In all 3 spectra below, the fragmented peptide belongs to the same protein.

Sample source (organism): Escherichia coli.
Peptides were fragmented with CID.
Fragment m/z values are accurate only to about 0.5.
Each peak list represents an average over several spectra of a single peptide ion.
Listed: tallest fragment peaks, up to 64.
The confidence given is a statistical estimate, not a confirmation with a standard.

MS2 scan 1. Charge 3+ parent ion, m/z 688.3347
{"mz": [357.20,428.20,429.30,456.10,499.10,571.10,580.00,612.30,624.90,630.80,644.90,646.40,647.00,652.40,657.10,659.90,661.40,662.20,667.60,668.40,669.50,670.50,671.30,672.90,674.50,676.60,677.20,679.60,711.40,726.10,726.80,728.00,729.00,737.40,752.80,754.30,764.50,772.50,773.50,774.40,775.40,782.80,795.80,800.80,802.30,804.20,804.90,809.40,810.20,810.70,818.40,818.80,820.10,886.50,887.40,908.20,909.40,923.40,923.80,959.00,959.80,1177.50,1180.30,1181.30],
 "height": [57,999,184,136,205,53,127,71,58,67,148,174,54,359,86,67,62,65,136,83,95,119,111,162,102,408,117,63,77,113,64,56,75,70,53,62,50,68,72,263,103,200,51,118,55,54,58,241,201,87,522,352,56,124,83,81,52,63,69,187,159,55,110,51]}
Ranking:
1. QDIVSNASC[Carbamidomethyl]TTNC[Carbamidomethyl]LAPLAK | 99%
Peak annotations: {"428.20": "y4", "818.40": "b15++", "809.40": "b15-H2O++", "499.10": "y5", "782.80": "b14++", "959.00": "b18++ or y18-H2O++", "429.30": "y4 isotope", "646.40": "b12++", "456.10": "b4", "886.50": "y8", "726.10": "b13++", "657.10": "b6", "887.40": "y8 isotope", "612.30": "y6", "772.50": "y7", "923.40": "b17++", "754.30": "y7-H2O", "624.90": "y11++", "357.20": "b3", "1177.50": "b11", "804.20": "y15++"}

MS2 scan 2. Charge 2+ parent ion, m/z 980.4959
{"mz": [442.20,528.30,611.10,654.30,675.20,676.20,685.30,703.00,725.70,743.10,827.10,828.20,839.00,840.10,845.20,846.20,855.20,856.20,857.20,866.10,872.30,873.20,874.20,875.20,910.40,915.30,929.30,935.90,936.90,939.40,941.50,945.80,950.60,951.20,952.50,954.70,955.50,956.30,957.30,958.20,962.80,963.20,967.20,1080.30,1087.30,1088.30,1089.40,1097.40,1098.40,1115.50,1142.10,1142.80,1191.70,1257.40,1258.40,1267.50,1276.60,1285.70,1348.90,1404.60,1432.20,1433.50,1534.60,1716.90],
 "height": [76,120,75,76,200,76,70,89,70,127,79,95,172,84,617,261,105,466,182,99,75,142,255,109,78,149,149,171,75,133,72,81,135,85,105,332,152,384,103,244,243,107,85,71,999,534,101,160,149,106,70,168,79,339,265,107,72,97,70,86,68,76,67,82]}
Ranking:
1. VINDNFGIIEGLM[Oxidation]TTVHA | 98%
Peak annotations: {"1087.30": "y10", "845.20": "y8", "1088.30": "y10 isotope", "856.20": "b8-NH3", "1257.40": "y12", "1258.40": "y12 isotope", "846.20": "y8 isotope", "874.20": "y16++", "675.20": "y6", "857.20": "b8-NH3 isotope", "935.90": "b17++", "1097.40": "b10-H2O", "873.20": "b8", "743.10": "b7-NH3", "1267.50": "b12-H2O", "1115.50": "b10", "855.20": "b8-H2O", "828.20": "y8-NH3", "703.00": "b6 or y13++", "1404.60": "y13", "827.10": "y8-H2O", "676.20": "y6 isotope", "442.20": "b4", "685.30": "b6-H2O"}

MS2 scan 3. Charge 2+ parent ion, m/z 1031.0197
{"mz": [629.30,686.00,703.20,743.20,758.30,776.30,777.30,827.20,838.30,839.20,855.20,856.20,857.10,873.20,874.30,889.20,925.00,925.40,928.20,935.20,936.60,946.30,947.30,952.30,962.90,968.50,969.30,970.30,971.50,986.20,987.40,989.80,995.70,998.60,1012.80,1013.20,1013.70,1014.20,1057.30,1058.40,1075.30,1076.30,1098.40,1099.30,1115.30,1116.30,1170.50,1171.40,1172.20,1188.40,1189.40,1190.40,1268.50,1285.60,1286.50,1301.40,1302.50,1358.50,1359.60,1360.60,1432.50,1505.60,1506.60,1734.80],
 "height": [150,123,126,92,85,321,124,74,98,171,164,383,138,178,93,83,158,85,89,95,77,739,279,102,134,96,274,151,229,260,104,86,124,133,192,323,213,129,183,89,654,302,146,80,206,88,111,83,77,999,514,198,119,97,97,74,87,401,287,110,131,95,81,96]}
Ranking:
1. VINDNFGIIEGLM[Oxidation]TTVHAT | 99%
Peak annotations: {"1188.40": "y11", "946.30": "y9", "1075.30": "y10", "1189.40": "y11 isotope", "1358.50": "y13", "856.20": "b8-NH3", "776.30": "y7", "1076.30": "y10 isotope", "1359.60": "y13 isotope", "947.30": "y9 isotope", "969.30": "b9-NH3", "986.20": "b9", "971.50": "b18++", "1115.30": "b10", "1057.30": "y10-H2O", "873.20": "b8", "855.20": "b8-H2O", "925.00": "y17++", "970.30": "b9-NH3 isotope", "629.30": "y6", "1098.40": "b10-NH3", "857.10": "b8-NH3 isotope", "1432.50": "b13", "703.20": "b6", "777.30": "y7 isotope", "686.00": "b6-NH3", "1268.50": "b12-NH3", "1170.50": "y11-H2O", "1286.50": "b12 isotope", "1285.60": "b12", "1734.80": "y16", "1505.60": "y14", "874.30": "b8 isotope", "743.20": "b7-NH3", "1058.40": "y10-H2O isotope", "928.20": "y9-H2O", "1116.30": "b10 isotope", "889.20": "y8", "1171.40": "y11-H2O isotope", "1506.60": "y14 isotope", "1099.30": "b10-NH3 isotope", "1301.40": "y12"}

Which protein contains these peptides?
Glyceraldehyde-3-phosphate dehydrogenase A (gapA, P0A9B2).

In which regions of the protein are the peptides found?
QDIVSNASCTTNCLAPLAK (142-160), VINDNFGIIEGLMTTVHA (161-178), VINDNFGIIEGLMTTVHAT (161-179).

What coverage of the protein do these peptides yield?
38/331 residues (11%).